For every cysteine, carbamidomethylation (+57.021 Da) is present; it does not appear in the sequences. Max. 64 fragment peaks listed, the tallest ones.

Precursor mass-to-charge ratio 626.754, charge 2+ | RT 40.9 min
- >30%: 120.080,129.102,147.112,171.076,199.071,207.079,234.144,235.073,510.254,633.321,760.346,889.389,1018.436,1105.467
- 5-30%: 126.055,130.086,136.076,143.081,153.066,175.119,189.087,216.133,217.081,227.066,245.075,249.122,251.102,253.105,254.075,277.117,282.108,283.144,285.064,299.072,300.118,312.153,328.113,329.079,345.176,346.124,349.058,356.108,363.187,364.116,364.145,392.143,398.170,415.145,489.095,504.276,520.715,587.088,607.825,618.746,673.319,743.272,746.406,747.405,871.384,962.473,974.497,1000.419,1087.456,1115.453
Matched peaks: y1 (147.112), y2 (234.144), y3 (363.187), y4 (510.254), y5 (673.319), y6 (760.346), y7 (889.389), y8 (1018.436), y9 (1105.467), b2 (235.073), b3 (364.116), y1-H2O (129.102), y1-NH3 (130.086), y2-H2O (216.133), y3-H2O (345.176), y7-H2O (871.384), y8-H2O (1000.419), y9-H2O (1087.456), b2-CH4SO (171.076), b3-CH4SO (300.118), a2 (207.079), int. SE-CO (189.087), int. SE-H2O (199.071), int. SE (217.081), int. FE-CO (249.122), int. SY (251.102), int. FE (277.117), int. SEE-H2O (328.113), int. SEE (346.124), int. SYF (398.170), imm F (120.080), imm Y (136.076)
Plausible peptides: {"M(ox)SEESYFESK": "99%"}
PTMs: oxidation on M1; Molecular formula: C53H77N11O22S; Bond coverage: 9 of 9; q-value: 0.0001; Protein: Isoform ZAKbeta of Mitogen-activated protein kinase kinase kinase 20 (MAP3K20, Q9NYL2-2); Residues whose order the peaks leave open: none

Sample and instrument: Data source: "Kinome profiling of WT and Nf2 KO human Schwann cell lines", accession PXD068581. The sample was prepared from Homo sapiens. Sample conditions: strain: hTERT ipn02.3 2lambda Schwann cell line; material: cultured Schwann cells; genotype: NF2 knockout; clone: NF2 knockout clone 3; medium: DMEM with 10% fetal bovine serum; extract: multiplexed kinase inhibitor bead (MIB) enrichment. The digest was prepared with trypsin. Acquired on Q Exactive HF with HCD.